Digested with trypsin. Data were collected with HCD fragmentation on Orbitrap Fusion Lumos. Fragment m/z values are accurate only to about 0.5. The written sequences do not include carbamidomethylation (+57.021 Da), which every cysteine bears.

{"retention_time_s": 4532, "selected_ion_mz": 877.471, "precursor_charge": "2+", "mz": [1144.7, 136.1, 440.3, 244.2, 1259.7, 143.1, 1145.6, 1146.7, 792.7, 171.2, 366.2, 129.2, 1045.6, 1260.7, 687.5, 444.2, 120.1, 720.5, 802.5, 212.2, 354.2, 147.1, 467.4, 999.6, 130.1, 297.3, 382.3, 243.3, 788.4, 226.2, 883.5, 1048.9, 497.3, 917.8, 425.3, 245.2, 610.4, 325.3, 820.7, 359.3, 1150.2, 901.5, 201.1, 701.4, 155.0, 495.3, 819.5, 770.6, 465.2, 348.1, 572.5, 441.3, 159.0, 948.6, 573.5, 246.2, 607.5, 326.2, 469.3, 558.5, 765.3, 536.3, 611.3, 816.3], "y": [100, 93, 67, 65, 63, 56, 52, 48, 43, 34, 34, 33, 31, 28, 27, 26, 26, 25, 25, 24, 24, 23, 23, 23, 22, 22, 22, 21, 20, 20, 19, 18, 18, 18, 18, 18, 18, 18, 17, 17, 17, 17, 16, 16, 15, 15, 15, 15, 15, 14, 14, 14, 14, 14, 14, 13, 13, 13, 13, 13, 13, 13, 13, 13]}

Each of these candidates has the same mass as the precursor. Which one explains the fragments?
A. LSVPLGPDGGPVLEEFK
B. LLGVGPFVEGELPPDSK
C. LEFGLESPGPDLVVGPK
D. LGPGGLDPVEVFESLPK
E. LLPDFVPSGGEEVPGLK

D, peptide LGPGGLDPVEVFESLPK. Series b and y, matched ions: 3 for A, 3 for B, 5 for C, 17 for D and 2 for E.

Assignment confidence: 0.99
Assigned peaks: 120.1 immonium F | 129.2 y(1)-H2O | 143.1 a(2) | 147.1 y(1) | 171.2 b(2) | 226.2 y(2)-H2O | 244.2 y(2) | 297.3 a(4) | 325.3 b(4) | 354.2 a(5) | 382.3 b(5) | 444.2 y(4) | 467.4 a(6) | 495.3 b(6) | 610.4 b(7) | 720.5 y(6) | 788.4 b(9)-H2O | 792.7 y(15)++ | 819.5 y(7) | 948.6 y(8) | 1144.7 y(10) | 1145.6 y(10) isotope | 1259.7 y(11) | 1260.7 y(11) isotope